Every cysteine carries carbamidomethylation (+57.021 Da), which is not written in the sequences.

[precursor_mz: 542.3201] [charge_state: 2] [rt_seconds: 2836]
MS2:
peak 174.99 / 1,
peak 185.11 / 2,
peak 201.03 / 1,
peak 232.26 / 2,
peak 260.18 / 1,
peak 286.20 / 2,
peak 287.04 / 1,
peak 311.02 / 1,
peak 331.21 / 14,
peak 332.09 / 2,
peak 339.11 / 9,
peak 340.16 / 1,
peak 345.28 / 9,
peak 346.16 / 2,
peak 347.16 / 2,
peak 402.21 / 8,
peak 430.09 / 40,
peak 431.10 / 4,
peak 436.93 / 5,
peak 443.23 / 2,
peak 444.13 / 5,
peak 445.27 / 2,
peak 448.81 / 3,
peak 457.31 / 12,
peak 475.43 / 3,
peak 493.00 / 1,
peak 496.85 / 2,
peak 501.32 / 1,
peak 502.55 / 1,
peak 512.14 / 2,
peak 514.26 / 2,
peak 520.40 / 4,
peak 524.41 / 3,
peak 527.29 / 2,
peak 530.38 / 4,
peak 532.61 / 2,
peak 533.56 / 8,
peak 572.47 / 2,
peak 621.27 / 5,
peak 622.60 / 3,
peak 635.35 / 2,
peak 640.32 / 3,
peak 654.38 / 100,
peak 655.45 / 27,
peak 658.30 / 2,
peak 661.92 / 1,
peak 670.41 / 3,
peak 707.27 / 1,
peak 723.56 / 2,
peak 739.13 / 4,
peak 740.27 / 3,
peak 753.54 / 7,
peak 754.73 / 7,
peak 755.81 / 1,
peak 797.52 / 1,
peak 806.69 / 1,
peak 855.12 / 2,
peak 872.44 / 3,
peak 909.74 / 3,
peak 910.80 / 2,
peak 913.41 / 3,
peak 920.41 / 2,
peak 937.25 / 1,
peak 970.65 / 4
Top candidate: LGCVPLVGLR
Probability: 0.99
PTMs: only the fixed ones
Calculated monoisotopic mass: 1082.6270 Da
Precursor error: -1.3 ppm
Explained intensity: 65%
Bonds covered: 6 of 9
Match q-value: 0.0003
From protein: Tumor protein D52-like 3 (Trpd52l3, Q9CQ14)
Protein positions: 118-127
Organism: Mus musculus
Residues whose order the peaks leave open: P5-L6, G8-R10
Ion assignments: y3 345.28, y4 444.13, y6 654.38, y7 753.54, y8 913.41, y8++ 457.31, y9 970.65, b3 331.21, b4 430.09, b6 640.32, a4 402.21, b4 isotope 431.10, y4 isotope 445.27, y6 isotope 655.45

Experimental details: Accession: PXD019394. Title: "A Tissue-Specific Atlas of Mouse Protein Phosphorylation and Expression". Source species: Mus musculus. Sample details: run type: fraction series; material: testis; extract: phosphopeptides, SCX-IMAC enrichment; fraction: 7. Proteolysis: trypsin. Data were collected with CID fragmentation on LTQ Orbitrap. MS2 resolution: low (0.5 m/z tolerance).